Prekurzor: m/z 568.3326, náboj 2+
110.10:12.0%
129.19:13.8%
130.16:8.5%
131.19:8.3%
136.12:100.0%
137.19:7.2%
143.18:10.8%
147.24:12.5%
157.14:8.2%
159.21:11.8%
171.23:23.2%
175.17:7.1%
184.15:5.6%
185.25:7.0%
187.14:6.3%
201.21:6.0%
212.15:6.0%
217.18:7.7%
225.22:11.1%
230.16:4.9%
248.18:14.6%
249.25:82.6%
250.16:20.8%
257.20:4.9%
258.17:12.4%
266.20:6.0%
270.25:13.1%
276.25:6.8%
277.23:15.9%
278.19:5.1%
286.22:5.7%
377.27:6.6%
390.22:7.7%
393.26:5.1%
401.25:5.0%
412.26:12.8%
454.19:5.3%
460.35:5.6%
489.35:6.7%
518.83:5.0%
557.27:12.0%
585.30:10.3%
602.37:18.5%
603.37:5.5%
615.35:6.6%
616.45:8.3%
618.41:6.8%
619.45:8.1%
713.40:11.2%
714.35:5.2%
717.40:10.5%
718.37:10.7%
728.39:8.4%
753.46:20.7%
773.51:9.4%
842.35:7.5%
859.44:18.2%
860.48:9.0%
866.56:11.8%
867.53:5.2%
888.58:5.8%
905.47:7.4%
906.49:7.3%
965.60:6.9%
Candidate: VAVIHRPDTK
Reliability: confident
Calculated mass: 1134.6509 Da | Explained intensity: 25% | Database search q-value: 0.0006 | Species: Apis mellifera | Neutral mass: 1134.651 Da | Order not fixed by the main ion series: none
Peak identities:
* 147.24 = y1
* 248.18 = y2
* 460.35 = y4
* 616.45 = y5
* 753.46 = y6
* 377.27 = y6++
* 866.56 = y7
* 965.60 = y8
* 518.83 = y9++
* 171.23 = b2
* 270.25 = b3
* 773.51 = b7
* 888.58 = b8
* 129.19 = y1-H2O
* 230.16 = y2-H2O
* 143.18 = a2
* 110.10 = imm. H
* 867.53 = y7 M+1

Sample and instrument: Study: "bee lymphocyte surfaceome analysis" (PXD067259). Organism(s): Apis mellifera. Conditions of this sample: material: hemocytes; extract: cell-surface tryptic shaving peptides. The protein sample was treated with trypsin for digestion. Note that the data were acquired on Orbitrap Exploris 240 with HCD fragmentation. Fragment m/z values are accurate only to about 0.5.